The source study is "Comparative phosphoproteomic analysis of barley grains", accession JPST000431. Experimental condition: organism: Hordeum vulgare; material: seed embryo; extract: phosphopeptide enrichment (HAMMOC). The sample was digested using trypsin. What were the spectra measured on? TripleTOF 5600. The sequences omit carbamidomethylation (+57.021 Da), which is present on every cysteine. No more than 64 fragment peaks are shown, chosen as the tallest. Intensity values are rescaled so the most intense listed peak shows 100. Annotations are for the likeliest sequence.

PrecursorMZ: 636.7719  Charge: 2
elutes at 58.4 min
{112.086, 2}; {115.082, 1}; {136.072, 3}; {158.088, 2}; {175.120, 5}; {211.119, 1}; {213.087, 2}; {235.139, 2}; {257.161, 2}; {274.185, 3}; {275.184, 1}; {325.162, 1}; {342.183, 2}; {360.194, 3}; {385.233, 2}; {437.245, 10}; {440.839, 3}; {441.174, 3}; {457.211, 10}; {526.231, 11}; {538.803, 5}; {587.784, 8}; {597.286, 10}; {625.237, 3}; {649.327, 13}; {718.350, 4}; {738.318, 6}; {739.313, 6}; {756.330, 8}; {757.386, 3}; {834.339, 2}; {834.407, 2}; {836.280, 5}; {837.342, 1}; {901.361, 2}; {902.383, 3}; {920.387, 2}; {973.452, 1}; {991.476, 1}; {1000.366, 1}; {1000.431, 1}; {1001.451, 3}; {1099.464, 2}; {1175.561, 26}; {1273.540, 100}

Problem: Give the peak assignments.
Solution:
y1+ 175.120
y2+ 274.185
y3+ 437.245
y5+ 649.327
b4+ 342.183
b5+ 457.211
b8+ 836.280
y2-NH3+ 257.161
y6-H3PO4+ 718.350
b4-NH3+ 325.162
b6-H3PO4+ 526.231
b8-H3PO4+ 738.318
b9-H3PO4+ 901.361
b10-H3PO4+ 1000.431
a3+ 158.088
prec-H3PO4++ 587.784
Imm-R-NH3 112.086
Imm-Y 136.072

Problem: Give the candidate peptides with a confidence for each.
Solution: GGARDS[Phospho]PDYVR
Assignment confidence: 99%

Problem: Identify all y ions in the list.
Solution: y1, y2, y3 and y5.